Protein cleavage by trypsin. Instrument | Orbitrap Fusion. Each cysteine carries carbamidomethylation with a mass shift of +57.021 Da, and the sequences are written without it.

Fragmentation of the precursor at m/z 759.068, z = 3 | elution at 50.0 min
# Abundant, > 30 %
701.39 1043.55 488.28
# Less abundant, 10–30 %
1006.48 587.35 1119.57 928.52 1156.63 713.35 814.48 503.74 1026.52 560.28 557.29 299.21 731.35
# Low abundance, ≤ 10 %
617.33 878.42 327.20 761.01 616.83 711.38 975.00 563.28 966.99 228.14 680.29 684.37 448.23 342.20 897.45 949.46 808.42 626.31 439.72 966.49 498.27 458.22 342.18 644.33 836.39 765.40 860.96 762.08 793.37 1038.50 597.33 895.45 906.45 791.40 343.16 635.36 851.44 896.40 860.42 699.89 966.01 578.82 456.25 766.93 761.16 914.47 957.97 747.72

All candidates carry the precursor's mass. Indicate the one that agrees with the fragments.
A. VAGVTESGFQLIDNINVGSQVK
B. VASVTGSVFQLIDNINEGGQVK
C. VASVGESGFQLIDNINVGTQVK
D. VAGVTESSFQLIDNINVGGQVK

D

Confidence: 99%
Explained peaks: 488.28 [y5], 587.35 [y6], 701.39 [y7], 814.48 [y8], 928.52 [y9], 1043.55 [y10], 1156.63 [y11], 578.82 [y11(2+)], 635.36 [y12(2+)], 975.00 [y18(2+)], 228.14 [b3], 327.20 [b4], 557.29 [b6], 644.33 [b7], 731.35 [b8], 878.42 [b9], 1006.48 [b10], 1119.57 [b11], 684.37 [y7-NH3], 456.25 [y9-NH3(2+)], 1026.52 [y10-NH3], 851.44 [y16-NH3(2+)], 966.49 [y18-NH3(2+)], 626.31 [b7-H2O], 713.35 [b8-H2O], 860.42 [b9-H2O], 299.21 [a4], 342.18 [internal-NIN], 342.20 [internal-LID], 343.16 [internal-IDN], 966.99 [y18-NH3(2+)+i]